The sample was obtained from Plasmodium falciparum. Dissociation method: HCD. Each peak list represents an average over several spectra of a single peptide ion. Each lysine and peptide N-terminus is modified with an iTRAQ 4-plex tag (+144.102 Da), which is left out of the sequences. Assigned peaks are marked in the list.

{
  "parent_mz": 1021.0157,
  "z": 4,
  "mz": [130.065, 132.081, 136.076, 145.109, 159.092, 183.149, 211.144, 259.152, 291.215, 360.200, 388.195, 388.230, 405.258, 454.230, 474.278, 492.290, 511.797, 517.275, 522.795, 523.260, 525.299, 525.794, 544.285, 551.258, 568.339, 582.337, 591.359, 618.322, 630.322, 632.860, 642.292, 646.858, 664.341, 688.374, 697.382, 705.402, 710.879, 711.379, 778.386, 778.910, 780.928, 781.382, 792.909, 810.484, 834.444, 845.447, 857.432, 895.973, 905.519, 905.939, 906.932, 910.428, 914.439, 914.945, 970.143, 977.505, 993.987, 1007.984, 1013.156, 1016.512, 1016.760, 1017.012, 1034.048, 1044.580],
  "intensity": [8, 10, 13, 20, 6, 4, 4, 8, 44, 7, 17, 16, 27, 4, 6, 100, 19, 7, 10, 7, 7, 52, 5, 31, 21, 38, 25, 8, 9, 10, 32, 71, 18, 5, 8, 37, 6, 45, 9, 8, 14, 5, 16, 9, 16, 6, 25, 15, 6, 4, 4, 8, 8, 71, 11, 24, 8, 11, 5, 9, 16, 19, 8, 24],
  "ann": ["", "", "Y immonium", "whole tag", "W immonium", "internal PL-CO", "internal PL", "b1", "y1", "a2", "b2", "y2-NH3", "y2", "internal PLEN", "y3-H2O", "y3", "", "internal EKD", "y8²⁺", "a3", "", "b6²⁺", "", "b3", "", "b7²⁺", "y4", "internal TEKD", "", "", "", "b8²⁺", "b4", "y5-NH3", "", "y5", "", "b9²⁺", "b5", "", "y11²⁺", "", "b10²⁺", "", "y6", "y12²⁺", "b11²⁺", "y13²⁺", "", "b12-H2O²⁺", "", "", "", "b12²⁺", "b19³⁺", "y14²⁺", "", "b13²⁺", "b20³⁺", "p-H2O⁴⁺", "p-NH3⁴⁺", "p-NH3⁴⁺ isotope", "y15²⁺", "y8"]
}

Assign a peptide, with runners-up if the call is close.
- NEYLNKLEEYEDWLYTEKDEPLENVSNK: 0.99

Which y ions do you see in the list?
y1, y2, y3, y4, y5, y6, y8, y11, y12, y13, y14 and y15.

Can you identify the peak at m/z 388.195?
The ion b2 accounts for m/z 388.195: the first 2 residues (NE), charge 1+.

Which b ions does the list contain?
b1, b2, b3, b4, b5, b6, b7, b8, b9, b10, b11, b12, b13, b19 and b20.